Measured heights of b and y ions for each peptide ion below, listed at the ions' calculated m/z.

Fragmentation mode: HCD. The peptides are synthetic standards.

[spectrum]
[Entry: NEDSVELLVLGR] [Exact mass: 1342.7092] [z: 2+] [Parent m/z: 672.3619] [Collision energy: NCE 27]
Peak m/z    norm. int.  assignment
-----------------------------------
175.12      0.020       y1
232.14      0.250       y2
244.09      0.550       b2
345.22      0.380       y3
359.12      0.220       b3
444.29      0.460       y4
446.15      0.150       b4
545.22      0.040       b5
557.38      0.400       y5
615.34      0.440       y11(2+)
670.46      0.380       y6
674.26      0.060       b6
787.35      0.060       b7
799.50      1.000       y7
898.57      0.370       y8
900.43      0.040       b8
985.60      0.460       y9
1100.63     0.940       y10

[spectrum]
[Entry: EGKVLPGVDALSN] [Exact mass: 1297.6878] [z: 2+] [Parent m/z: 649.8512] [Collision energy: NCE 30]
Peak m/z    norm. int.  assignment
-----------------------------------
133.06      0.430       y1
220.09      1.000       y2
315.17      0.120       b3
333.18      0.080       y3
414.23      0.200       b4
448.25      0.310       b9(2+)
483.77      0.180       b10(2+)
527.32      0.580       b5
583.82      0.120       b12(2+)
772.38      0.700       y8
780.46      0.180       b8
895.49      0.170       b9
966.53      0.610       b10
1079.61     0.290       b11

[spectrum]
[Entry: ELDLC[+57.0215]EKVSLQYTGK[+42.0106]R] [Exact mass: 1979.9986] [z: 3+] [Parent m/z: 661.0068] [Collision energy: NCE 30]
Peak m/z    norm. int.  assignment
-----------------------------------
175.12      0.100       y1
243.13      0.120       b2
252.15      0.080       y4(2+)
333.68      0.070       y5(2+)
345.22      0.020       y2
358.16      0.120       b3
397.71      0.020       y6(2+)
402.25      0.330       y3
454.25      0.020       y7(2+)
471.24      0.020       b4
503.29      0.630       y4
611.35      0.090       y10(2+)
666.36      1.000       y5
675.87      0.160       y11(2+)
755.89      0.550       y12(2+)
794.42      0.510       y6
812.43      0.250       y13(2+)
869.94      0.650       y14(2+)
907.50      0.120       y7
987.48      0.050       b8
994.53      0.340       y8
1074.51     0.090       b9
1093.60     0.200       y9
1187.60     0.020       b10
1221.69     0.030       y10
1315.66     0.020       b11

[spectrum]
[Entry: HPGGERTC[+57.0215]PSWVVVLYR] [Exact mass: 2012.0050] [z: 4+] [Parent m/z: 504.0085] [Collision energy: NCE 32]
Peak m/z    norm. int.  assignment
-----------------------------------
175.12      0.210       y1
235.12      0.350       b2
275.67      0.030       y4(2+)
325.21      0.010       y5(2+)
338.18      0.240       y2
360.49      0.020       b10(3+)
448.20      0.100       b8(2+)
451.27      0.650       y3
496.72      0.020       b9(2+)
540.24      0.400       b10(2+)
550.33      1.000       y4
633.28      0.600       b11(2+)
649.40      0.800       y5
682.81      0.400       b12(2+)
732.35      0.110       b13(2+)
748.47      0.100       y6
1079.47     0.030       b10

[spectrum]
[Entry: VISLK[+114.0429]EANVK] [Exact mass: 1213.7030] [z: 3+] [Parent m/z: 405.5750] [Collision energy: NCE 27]
Peak m/z    norm. int.  assignment
-----------------------------------
147.11      0.290       y1
213.16      0.490       b2
246.18      0.140       y2
300.19      0.090       b3
360.22      0.130       y3
401.72      0.570       y6(2+)
431.26      0.400       y4
458.27      0.380       y7(2+)
485.27      0.040       b8(2+)
501.78      0.660       y8(2+)
558.32      0.240       y9(2+)
560.30      0.980       y5
802.44      1.000       y6
915.53      0.090       y7
1002.56     0.120       y8

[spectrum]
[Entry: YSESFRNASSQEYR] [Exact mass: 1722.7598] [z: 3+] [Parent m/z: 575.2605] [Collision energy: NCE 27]
Peak m/z    norm. int.  assignment
-----------------------------------
175.12      0.050       y1
251.10      0.130       b2
338.18      0.070       y2
380.15      0.020       b3
385.68      0.020       b6(2+)
467.22      0.030       y3
555.77      0.040       y9(2+)
595.28      0.040       y4
629.30      0.100       y10(2+)
672.82      0.340       y11(2+)
682.32      0.100       y5
737.34      0.710       y12(2+)
769.35      0.060       y6
770.35      0.030       b6
780.86      1.000       y13(2+)
840.38      0.030       y7
954.43      0.010       y8
955.43      0.020       b8

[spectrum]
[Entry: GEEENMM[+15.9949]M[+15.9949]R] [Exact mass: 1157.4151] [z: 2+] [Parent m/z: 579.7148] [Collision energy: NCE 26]
Peak m/z    norm. int.  assignment
-----------------------------------
175.12      0.130       y1
187.07      0.960       b2
316.11      0.290       b3
322.15      0.300       y2
357.64      0.110       y5(2+)
422.16      0.050       y6(2+)
445.16      0.120       b4
469.19      0.760       y3
486.68      0.270       y7(2+)
551.20      0.040       y8(2+)
559.20      0.050       b5
600.23      0.540       y4
690.24      0.060       b6
714.27      1.000       y5
837.28      0.020       b7
843.32      0.670       y6
972.36      0.570       y7
984.31      0.020       b8

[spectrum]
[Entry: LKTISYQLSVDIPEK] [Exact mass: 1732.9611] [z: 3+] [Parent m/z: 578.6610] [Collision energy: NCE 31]
Peak m/z    norm. int.  assignment
-----------------------------------
147.11      0.070       y1
187.11      0.090       y3(2+)
242.19      0.090       b2
276.16      0.040       y2
343.23      0.030       b3
350.70      0.010       y6(2+)
353.71      0.020       b6(2+)
373.21      1.000       y3
394.21      0.010       y7(2+)
417.74      0.080       b7(2+)
456.32      0.040       b4
486.29      0.250       y4
543.35      0.070       b5
601.32      0.350       y5
700.39      0.240       y6
706.41      0.110       b6
787.42      0.610       y7
834.47      0.220       b7
900.50      0.250       y8
947.56      0.030       b8
1028.56     0.020       y9
1034.59     0.020       b9
1248.68     0.010       b11

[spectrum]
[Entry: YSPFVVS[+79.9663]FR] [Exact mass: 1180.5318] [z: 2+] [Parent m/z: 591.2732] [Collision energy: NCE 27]
Peak m/z    norm. int.  assignment
-----------------------------------
175.12      0.030       y1
251.10      0.130       b2
322.19      0.060       y2
466.23      1.000       y7(2+)
489.19      0.050       y3
509.74      0.060       y8(2+)
588.25      0.060       y4
594.29      0.030       b5
687.32      0.140       y5
693.36      0.030       b6
834.39      0.090       y6
931.44      0.170       y7
1018.48     0.030       y8

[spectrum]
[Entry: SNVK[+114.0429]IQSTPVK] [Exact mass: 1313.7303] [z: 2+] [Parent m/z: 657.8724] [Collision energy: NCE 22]
Peak m/z    norm. int.  assignment
-----------------------------------
147.11      0.200       y1
202.08      0.450       b2
301.15      0.370       b3
343.23      0.670       y3
444.28      0.300       y4
507.80      0.200       y8(2+)
531.31      0.420       y5
543.29      0.420       b4
557.33      1.000       y9(2+)
656.37      0.530       b5
659.37      0.880       y6
772.46      0.990       y7
784.43      0.240       b6
871.46      0.210       b7
972.51      0.440       b8
1014.59     0.940       y8
1113.66     0.170       y9
1168.63     0.150       b10

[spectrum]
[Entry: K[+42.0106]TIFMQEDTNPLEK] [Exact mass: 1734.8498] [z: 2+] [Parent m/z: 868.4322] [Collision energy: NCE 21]
Peak m/z    norm. int.  assignment
-----------------------------------
147.11      0.070       y1
272.16      0.380       b2
276.16      0.050       y2
385.24      0.460       b3
486.29      0.500       y4
532.31      0.330       b4
600.34      0.170       y5
663.35      0.200       b5
732.86      0.080       y12(2+)
791.41      0.080       b6
816.41      0.230       y7
945.45      0.450       y8
1073.51     0.640       y9
1204.55     0.590       y10
1250.57     0.350       b10
1351.62     1.000       y11
1460.71     0.060       b12
1464.70     0.340       y12

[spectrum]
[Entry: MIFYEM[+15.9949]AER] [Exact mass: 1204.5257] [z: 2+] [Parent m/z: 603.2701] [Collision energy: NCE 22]
Peak m/z    norm. int.  assignment
-----------------------------------
175.12      0.020       y1
245.13      0.450       b2
304.16      0.020       y2
375.20      0.020       y3
392.20      0.120       b3
407.67      0.010       y6(2+)
481.21      0.410       y7(2+)
522.23      0.050       y4
537.75      0.050       y8(2+)
555.26      0.020       b4
651.28      0.190       y5
684.31      0.010       b5
814.34      0.320       y6
961.41      1.000       y7
1074.49     0.060       y8

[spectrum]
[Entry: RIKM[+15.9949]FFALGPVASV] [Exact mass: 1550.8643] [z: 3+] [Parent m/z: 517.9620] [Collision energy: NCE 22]
Peak m/z    norm. int.  assignment
-----------------------------------
118.09      0.300       y1
205.12      0.690       y2
270.19      0.020       b2
276.16      0.110       y3
420.23      0.020       b6(2+)
455.75      0.020       b7(2+)
512.29      0.640       b8(2+)
540.80      0.270       b9(2+)
589.33      0.060       b10(2+)
638.87      0.800       b11(2+)
642.38      0.030       y7
674.38      1.000       b12(2+)
717.90      0.470       b13(2+)
910.50      0.020       b7
1080.60     0.010       b9

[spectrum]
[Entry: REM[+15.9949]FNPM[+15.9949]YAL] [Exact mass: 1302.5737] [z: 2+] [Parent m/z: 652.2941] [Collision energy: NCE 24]
Peak m/z    norm. int.  assignment
-----------------------------------
132.10      0.050       y1
203.14      0.170       y2
347.65      0.090       b5(2+)
366.20      0.080       y3
396.18      0.330       b6(2+)
433.19      0.020       b3
469.70      1.000       b7(2+)
551.23      0.600       b8(2+)
580.25      0.050       b4
586.75      0.520       b9(2+)
610.29      0.220       y5
694.30      0.700       b5
724.33      0.020       y6
791.35      0.010       b6
938.39      0.840       b7
1101.45     0.290       b8
1172.49     0.090       b9